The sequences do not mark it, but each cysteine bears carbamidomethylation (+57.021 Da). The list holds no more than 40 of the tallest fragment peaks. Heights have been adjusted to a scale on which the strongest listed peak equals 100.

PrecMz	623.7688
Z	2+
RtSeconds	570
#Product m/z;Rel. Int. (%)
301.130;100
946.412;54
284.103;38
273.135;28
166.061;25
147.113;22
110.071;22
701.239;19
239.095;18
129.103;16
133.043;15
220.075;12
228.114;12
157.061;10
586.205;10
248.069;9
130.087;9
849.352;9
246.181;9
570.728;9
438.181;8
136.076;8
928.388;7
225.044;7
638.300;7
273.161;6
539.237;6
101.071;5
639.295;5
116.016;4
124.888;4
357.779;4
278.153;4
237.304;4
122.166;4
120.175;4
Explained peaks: 110.07 imm. H, 129.10 y1-H2O, 130.09 y1-NH3, 136.08 imm. Y, 147.11 y1, 246.18 y2, 273.14 a2, 301.13 b2, 849.35 y8, 928.39 y9-H2O, 946.41 y9
Assignment: YHPGSNDDDVK
Probability: 90%
Runners-up: none found
Mods: none; Intensity explained: 53%; Organism: Salmo salar; Precursor neutral mass: 1245.523 Da

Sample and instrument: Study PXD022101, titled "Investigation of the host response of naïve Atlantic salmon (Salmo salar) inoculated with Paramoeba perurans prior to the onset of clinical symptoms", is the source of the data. Species sampled: Salmo salar. Peptides were produced with trypsin as the protease. The instrument in this experiment was Q Exactive; ions were fragmented by HCD.